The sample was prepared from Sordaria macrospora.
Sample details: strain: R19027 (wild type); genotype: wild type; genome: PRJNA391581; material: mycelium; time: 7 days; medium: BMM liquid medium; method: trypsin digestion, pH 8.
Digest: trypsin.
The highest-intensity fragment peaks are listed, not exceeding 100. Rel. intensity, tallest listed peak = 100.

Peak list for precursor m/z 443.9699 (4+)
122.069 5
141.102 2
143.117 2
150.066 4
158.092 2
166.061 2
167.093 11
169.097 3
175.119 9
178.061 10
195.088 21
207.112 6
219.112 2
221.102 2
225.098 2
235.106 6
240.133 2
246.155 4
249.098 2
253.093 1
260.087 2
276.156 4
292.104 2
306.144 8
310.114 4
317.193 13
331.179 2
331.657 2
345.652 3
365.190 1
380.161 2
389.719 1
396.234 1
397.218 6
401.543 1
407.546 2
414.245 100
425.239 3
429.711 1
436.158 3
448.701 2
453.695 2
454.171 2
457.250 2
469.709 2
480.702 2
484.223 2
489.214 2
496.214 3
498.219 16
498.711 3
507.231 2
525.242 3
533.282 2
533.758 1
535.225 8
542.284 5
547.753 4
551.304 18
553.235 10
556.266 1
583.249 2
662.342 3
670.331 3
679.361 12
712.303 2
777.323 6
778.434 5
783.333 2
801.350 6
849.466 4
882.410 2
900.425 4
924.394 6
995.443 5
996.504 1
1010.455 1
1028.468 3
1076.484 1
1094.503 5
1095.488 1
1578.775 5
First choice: GHDGSVHSFAVQHPAAR
Est. probability: 0.99
PTMs: none | Chemical formula: C76H113N27O23 | Theoretical neutral mass: 1771.8503 Da | Error: +0.1 ppm | Share of listed intensity explained: 80% | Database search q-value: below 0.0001 | Organism: Sordaria macrospora
Fragment ions:
| m/z | ion |
|---|---|
| 141.102 | int(PA-CO) |
| 158.092 | y1-NH3 |
| 167.093 | a2 |
| 169.097 | int(PA) |
| 175.119 | y1 |
| 195.088 | b2 |
| 207.112 | int(SF-CO) |
| 219.112 | int(FA) |
| 225.098 | int(HS) |
| 235.106 | int(SF) |
| 240.133 | int(PAA) |
| 246.155 | y2 |
| 253.093 | int(HD) |
| 260.087 | int(DGS) |
| 276.156 | y5++ |
| 292.104 | b3-H2O |
| 306.144 | int(SFA) |
| 310.114 | b3 |
| 317.193 | y3 |
| 345.652 | b7++ |
| 365.190 | int(VQH) |
| 380.161 | b8-H2O++ |
| 389.719 | y7++ |
| 396.234 | y4-H2O |
| 397.218 | y4-NH3 |
| 407.546 | y11+++ |
| 414.245 | y4 |
| 425.239 | y8++ |
| 429.711 | y16++++ |
| 436.158 | b5-H2O |
| 453.695 | b9-H2O++ |
| 454.171 | b5 |
| 489.214 | b10-H2O++ |
| 498.219 | b10++ |
| 525.242 | a6 |
| 533.282 | y10-H2O++ |
| 535.225 | b6-H2O |
| 542.284 | y10++ |
| 547.753 | b11++ |
| 551.304 | y5 |
| 553.235 | b6 |
| 662.342 | y6-NH3 |
| 679.361 | y6 |
| 777.323 | b8 |
| 778.434 | y7 |
| 849.466 | y8 |
| 924.394 | b9 |
| 1076.484 | b11-H2O |
| 1094.503 | b11 |
| 1578.775 | y15 |